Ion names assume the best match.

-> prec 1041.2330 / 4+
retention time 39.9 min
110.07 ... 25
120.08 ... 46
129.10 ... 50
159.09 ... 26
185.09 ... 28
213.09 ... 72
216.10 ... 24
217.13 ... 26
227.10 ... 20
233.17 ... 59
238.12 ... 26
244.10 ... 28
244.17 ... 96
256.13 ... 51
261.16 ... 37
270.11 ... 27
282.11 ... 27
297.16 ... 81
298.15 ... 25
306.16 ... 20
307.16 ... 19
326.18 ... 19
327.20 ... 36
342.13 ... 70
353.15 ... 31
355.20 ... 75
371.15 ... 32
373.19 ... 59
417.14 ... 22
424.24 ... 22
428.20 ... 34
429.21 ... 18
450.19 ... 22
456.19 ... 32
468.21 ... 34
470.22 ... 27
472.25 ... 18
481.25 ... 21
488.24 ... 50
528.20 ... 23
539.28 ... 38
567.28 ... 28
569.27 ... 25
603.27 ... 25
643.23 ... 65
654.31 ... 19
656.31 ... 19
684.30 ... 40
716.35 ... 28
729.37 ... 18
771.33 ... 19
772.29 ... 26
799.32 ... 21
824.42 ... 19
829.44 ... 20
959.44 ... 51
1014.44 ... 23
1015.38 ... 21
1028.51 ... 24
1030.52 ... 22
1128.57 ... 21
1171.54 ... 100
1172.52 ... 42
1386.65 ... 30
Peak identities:
y2 244.17
y4 488.24
y5 603.27
y6 716.35
y8 959.44
y10 1171.54
y12 1386.65
y1-H2O 129.10
y3-H2O 355.20
y4-H2O 470.22
b21-NH3++ 1172.52
int PSA 256.13
int PDG 270.11
int PAQ 297.16
int DPSA 371.15
int DWD 417.14
int PDGW 456.19
int PDPSA 468.21
int PAQIE 539.28
int PDPSAV 567.28
int PDGWL 569.27
int PDGWLD 684.30
Imm-W 159.09
First choice: IPDPSAVKPEDWDENEPAQIEDSNVSKPDGWLDDEPK [60%]
Precursor neutral mass: 4160.903 Da

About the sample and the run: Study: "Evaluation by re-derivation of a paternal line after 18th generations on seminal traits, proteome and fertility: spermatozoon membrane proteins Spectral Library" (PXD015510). Sample origin: Oryctolagus cuniculus cuniculus. Sample conditions: strain: paternal line R; material: spermatozoa. The proteins had been digested by trypsin. Tandem mass spectra were obtained on TripleTOF 5600.